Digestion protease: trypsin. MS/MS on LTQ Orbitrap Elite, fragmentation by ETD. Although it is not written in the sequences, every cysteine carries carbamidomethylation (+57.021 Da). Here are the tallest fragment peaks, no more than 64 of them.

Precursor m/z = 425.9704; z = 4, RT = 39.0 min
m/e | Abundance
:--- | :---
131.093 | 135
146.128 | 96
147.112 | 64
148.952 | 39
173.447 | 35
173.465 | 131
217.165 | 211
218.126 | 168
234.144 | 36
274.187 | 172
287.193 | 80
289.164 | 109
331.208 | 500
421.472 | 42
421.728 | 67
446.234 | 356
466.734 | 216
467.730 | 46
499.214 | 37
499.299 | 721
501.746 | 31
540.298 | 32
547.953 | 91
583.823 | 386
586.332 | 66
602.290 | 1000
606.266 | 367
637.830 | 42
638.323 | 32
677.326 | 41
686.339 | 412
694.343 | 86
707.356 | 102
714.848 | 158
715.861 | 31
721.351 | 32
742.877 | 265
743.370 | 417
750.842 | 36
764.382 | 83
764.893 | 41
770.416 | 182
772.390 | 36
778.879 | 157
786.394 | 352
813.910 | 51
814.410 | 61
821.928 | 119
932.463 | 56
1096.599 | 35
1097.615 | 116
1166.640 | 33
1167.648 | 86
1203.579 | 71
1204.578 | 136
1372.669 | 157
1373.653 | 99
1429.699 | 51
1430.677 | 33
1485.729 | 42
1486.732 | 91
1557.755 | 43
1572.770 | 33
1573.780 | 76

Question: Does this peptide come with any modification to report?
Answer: No, none.

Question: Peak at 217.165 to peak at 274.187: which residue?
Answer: A residue mass of 57.021, that of glycine (G), matches the observed gap of 57.022.

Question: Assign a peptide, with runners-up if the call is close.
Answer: KAGGDCKPTSPSLPASK (99%)

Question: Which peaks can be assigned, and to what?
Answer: 131.093: z1, 146.128: c1, 147.112: y1, 217.165: c2, 218.126: z2, 234.144: y2, 274.187: c3, 289.164: z3, 331.208: c4, 446.234: c5, 466.734: c9^2, 499.299: z5, 586.332: z6, 602.290: c12^2, 606.266: c6, 686.339: z13^2, 707.356: c14^2, 714.848: z14^2, 742.877: c15^2, 770.416: z8, 778.879: z16^2, 786.394: c16^2, 932.463: c9, 1096.599: z11, 1097.615: z11+H, 1203.579: c12, 1372.669: z13+H, 1429.699: z14+H, 1485.729: z15, 1557.755: z16+H, 1572.770: y16

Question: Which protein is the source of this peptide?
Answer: Sickle tail protein (Skt, A2AQ25), residues 1787 to 1803; it is shared, with other genes numbering 1.

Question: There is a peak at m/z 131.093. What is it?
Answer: Ion: z1. m/z: 131.093. Corresponds to the last residue (K), charge 1+.

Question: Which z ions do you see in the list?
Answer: z1, z2, z3, z5, z6, z8, z11, z13, z14, z15 and z16.